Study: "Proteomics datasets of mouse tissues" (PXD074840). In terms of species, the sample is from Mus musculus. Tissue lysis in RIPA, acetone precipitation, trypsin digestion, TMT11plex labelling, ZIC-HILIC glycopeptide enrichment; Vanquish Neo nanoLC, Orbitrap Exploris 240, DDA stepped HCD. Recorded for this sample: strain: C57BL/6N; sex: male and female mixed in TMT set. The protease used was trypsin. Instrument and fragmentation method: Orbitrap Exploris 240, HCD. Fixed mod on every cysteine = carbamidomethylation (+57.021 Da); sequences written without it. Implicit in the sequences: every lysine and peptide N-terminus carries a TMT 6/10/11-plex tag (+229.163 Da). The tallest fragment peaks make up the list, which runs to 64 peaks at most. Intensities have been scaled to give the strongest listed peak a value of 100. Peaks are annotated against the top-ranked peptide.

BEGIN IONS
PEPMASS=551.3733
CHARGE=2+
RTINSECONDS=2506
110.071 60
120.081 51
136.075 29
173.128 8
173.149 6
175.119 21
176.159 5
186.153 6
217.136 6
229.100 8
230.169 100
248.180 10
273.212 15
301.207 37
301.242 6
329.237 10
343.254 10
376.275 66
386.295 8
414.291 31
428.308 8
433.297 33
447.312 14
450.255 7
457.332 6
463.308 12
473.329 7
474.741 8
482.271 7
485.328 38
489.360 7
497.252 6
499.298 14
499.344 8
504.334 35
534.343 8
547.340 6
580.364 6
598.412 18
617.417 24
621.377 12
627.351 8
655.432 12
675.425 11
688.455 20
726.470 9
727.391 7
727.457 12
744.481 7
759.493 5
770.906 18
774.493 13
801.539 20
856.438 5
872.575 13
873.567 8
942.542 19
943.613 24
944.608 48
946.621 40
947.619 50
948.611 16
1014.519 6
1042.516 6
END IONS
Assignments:
376.275,y1
447.312,y2
504.334,y3
617.417,y4
688.455,y5
801.539,y6
301.207,b1
414.291,b2
485.328,b3
598.412,b4
655.432,b5
726.470,b6
273.212,a1
386.295,a2
457.332,a3
230.169,whole tag
ID: ALALGAK
Confidence: 0.50
Next best: ALAIGAK (confidence 0.50)
Observed mass: 1100.732 Da